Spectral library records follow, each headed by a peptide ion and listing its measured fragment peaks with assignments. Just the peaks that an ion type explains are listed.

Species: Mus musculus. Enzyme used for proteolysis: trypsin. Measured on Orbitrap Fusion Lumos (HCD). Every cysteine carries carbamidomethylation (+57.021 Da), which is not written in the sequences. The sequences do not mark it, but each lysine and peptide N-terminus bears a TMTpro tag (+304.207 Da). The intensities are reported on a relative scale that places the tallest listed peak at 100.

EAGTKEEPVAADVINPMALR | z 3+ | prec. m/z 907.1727
[
(175.1191 72) [y1]
(305.2145 52) [intact tag]
(434.2577 78) [b1]
(505.2945 33) [b2]
(587.3311 61) [y5]
(677.3778 83) [b7²⁺]
(701.3755 60) [y6]
(814.4587 37) [y7]
(903.9911 51) [b12²⁺]
(913.5327 100) [y8]
(1099.5972 37) [y10]
(1170.6278 75) [y11]
(1366.7520 72) [y13]
]
Reliability: 0.99

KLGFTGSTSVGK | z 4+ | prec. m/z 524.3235
[
(120.0811 12) [imm. F]
(305.2150 29) [intact tag]
(451.3207 100) [y1]
(454.3148 14) [b3²⁺]
(508.3423 53) [y2]
(527.8498 17) [b4²⁺]
(606.8859 21) [b6²⁺]
(650.4058 18) [b7²⁺]
(735.4352 12) [b9-H2O²⁺]
]
Reliability: 0.99

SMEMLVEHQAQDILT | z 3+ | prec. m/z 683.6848
[
(104.0529 8) [imm. M]
(110.0714 33) [imm. H]
(120.0657 12) [y1]
(215.1393 15) [y2-H2O]
(233.1499 17) [y2]
(266.1253 10) [internal HQ]
(305.2150 10) [intact tag]
(392.2471 8) [b1]
(523.2881 8) [b2]
(631.3174 19) [b8²⁺]
(652.3306 37) [b3]
(695.3457 39) [b9²⁺]
(730.8647 25) [b10²⁺]
(731.3661 27) [b10²⁺ M+1]
(783.3715 42) [b4]
(794.8913 11) [b11²⁺]
(795.3958 13) [b11²⁺ M+1]
(843.8984 14) [b12-NH3²⁺]
(852.4075 78) [b12²⁺]
(852.9091 100) [b12²⁺ M+1]
(896.4558 34) [b5]
(995.5233 20) [b6]
(1124.5668 33) [b7]
]
Reliability: 0.99